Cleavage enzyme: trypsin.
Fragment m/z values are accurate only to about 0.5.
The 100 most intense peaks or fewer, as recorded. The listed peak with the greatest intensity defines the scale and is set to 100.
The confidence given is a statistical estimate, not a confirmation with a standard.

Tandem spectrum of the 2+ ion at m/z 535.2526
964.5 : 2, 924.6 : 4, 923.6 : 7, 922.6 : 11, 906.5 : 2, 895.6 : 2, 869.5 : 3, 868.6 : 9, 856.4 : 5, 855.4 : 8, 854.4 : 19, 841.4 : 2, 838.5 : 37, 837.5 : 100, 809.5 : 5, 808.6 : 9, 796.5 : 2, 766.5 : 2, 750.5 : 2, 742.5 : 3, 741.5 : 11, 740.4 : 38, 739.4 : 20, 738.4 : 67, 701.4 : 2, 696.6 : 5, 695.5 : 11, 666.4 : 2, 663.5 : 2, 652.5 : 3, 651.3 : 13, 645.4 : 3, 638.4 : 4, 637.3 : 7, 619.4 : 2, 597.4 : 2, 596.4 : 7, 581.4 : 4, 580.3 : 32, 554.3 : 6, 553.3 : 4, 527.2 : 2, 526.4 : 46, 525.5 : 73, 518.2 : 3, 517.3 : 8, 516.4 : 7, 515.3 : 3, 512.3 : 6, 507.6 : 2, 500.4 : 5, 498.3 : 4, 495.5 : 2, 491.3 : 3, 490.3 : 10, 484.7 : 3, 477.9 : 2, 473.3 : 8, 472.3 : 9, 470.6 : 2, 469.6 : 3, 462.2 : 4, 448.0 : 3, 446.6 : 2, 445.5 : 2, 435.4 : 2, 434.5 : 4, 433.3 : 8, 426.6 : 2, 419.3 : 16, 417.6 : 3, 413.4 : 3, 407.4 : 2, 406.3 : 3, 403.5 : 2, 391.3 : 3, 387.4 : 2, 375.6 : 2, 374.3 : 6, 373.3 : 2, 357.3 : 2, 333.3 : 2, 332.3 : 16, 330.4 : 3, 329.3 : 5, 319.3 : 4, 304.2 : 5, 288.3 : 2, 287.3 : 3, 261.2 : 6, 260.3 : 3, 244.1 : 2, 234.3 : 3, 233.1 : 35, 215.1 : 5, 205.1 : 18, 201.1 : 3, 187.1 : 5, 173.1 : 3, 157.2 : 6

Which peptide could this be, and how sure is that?
TMVSAFEER (confidence 99%)

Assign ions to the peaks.
- y3 +EER, 433.3
- y4 +F, 580.3
- y5 +A, 651.3
- y6 +S, 738.4
- y7 +V, 837.5
- b2 +TM, 233.1
- b3 +V, 332.3
- b5 +SA, 490.3
- b6 +F, 637.3
- b7 +E, 766.5
- y1-H2O, 157.2
- b2-H2O, 215.1
- b5-H2O, 472.3
- b6-H2O, 619.4
- a2, 205.1
- a4, 391.3
- b4 or y7 2+, 419.3
- b5 isotope, 491.3
- y4 isotope, 581.4
- b6 isotope, 638.4
- y5 isotope, 652.5
- y6 isotope, 739.4
- y7 isotope, 838.5